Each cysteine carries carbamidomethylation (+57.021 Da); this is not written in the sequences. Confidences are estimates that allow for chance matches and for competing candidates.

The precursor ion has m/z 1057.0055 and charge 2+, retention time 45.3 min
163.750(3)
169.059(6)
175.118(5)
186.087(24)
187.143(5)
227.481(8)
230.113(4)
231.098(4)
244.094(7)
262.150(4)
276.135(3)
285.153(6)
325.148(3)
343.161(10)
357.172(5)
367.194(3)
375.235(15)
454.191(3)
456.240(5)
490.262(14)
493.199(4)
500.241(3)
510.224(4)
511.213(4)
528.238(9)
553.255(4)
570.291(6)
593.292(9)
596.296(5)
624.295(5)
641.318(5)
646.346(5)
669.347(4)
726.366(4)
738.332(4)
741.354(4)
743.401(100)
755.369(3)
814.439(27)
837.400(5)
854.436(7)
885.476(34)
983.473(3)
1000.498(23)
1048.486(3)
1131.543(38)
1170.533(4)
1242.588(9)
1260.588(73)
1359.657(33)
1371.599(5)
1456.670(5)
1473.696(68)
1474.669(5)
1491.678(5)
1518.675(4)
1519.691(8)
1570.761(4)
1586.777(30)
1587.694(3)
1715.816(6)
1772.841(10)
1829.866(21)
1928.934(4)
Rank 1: none found
Neutral mass: 2111.996 Da

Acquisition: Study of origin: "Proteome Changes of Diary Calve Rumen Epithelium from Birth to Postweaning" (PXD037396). Biological source: Bos taurus. Recorded for this sample: strain: Holstein; material: rumen epithelium. The protease used was trypsin. Spectra were acquired by HCD fragmentation; the instrument was Q Exactive HF.